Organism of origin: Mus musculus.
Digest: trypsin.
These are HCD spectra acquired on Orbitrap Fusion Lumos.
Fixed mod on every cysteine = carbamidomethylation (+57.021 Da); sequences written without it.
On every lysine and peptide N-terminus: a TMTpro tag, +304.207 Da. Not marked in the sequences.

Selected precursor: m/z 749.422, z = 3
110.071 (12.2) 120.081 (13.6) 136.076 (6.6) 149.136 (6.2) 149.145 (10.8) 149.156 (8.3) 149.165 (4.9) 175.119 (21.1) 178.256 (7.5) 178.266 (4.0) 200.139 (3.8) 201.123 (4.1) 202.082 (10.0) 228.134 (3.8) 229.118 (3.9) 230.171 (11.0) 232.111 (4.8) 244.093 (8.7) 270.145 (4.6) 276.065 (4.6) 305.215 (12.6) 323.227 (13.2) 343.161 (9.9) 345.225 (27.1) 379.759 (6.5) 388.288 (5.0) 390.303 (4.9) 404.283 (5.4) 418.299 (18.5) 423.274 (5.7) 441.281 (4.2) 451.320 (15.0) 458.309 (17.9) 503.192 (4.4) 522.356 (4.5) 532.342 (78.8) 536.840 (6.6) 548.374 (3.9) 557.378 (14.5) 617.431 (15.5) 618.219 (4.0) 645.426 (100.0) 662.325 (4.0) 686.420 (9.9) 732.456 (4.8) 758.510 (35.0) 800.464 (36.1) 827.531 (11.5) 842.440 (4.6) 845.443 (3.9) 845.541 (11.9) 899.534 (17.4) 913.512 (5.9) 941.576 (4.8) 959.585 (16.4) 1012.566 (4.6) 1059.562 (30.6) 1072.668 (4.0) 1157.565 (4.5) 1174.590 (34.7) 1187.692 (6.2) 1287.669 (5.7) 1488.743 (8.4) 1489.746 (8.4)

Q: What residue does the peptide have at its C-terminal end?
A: Arginine (R)

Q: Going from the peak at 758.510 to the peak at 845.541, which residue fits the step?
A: Delta = 87.031; match: serine (S) (residue mass 87.032).

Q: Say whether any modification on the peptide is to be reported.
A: Modifications to report: none.

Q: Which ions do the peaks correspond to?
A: 175.119 is y1+ +R; 345.225 is y3+ +GI; 458.309 is y4+ +I; 557.378 is y5+ +V; 686.420 is y6+ +E; 800.464 is y7+ +N; 899.534 is y8+ +V; 1059.562 is y9+ +C; 1174.590 is y10+ +D; 1287.669 is y11+ +L; 1488.743 is y13+ +SN; 418.299 is b1+ +L; 532.342 is b2+ +N; 645.426 is b3+ +I; 758.510 is b4+ +I; 845.541 is b5+ +S; 959.585 is b6+ +N; 1072.668 is b7+ +L; 1187.692 is b8+ +D; 441.281 is y4-NH3+; 1157.565 is y10-NH3+; 827.531 is b5-H2O+; 941.576 is b6-H2O+; 390.303 is a1+; 617.431 is a3+; 200.139 is internal NI-CO; 201.123 is internal IS; 202.082 is internal SN; 228.134 is internal NI; 229.118 is internal LD; 244.093 is internal NE; 276.065 is internal DC; 343.161 is internal NLD; 503.192 is internal NLDC; 305.215 is whole tag; 1489.746 is y13+ M+1

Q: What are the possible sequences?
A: {"LNIISNLDCVNEVIGIR": "99%"}

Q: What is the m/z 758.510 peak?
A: m/z 758.510, ion b4+, the first 4 residues (LNII), charge 1+.

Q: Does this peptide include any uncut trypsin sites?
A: There are none.